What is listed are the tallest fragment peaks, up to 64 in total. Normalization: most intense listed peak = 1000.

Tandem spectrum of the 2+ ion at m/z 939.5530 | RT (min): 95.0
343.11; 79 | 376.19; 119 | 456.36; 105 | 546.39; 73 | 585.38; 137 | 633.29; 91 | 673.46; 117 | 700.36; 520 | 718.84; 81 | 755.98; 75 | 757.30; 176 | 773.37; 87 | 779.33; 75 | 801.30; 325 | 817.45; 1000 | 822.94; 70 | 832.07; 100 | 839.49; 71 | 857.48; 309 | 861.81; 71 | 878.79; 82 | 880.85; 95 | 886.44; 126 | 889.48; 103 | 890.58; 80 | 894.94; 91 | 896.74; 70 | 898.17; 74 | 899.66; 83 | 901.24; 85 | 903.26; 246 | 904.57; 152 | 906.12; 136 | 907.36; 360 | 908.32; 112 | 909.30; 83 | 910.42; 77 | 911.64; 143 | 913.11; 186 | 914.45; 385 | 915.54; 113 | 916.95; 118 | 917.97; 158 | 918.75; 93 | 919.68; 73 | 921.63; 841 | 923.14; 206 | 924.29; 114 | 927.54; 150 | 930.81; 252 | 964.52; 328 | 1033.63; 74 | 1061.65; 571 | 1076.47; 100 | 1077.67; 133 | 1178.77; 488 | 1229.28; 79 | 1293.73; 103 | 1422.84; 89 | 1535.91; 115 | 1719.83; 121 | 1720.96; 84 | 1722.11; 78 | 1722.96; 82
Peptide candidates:
1) [+229.1629]-LLEDTLFPSSK[+42.0106]K[+229.1629] (high, 99%)
Modifications: a TMT 6/10/11-plex tag on the N-terminus, acetylation on K11 and a TMT 6/10/11-plex tag on K12 | Formula: C81[13C]8H146N16[15N]2O25 | Calculated monoisotopic mass: 1877.0916 Da | Mass error: -0.1 ppm | Bond coverage: 10 of 11 | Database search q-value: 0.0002 | Species: Homo sapiens | Order taken from the database: P8-S9
Peak annotations: b1 at 343.11; y1 at 376.19; b2 at 456.36; y2 at 546.39; b3 at 585.38; y3 at 633.29; b4 at 700.36; a5 at 773.37; b5 at 801.30; y5 at 817.45; b6 at 914.45; b6 13C at 915.54; prec-H2O 2+ at 930.81; y6 at 964.52; a7 at 1033.63; b7 at 1061.65; y7 at 1077.67; y8 at 1178.77; y9 at 1293.73; y10 at 1422.84; y11 at 1535.91

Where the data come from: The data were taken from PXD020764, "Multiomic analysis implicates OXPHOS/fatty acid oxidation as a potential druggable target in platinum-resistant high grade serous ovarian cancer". The material is from Homo sapiens. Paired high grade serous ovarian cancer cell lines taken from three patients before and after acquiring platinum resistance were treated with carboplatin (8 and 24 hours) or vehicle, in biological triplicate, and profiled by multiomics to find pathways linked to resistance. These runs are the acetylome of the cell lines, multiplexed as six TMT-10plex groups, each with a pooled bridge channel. Protease for the digest: trypsin. The mass spectrometer used was Orbitrap Fusion, with CID as the fragmentation method. The fragment scans are low resolution (about ±0.5 m/z).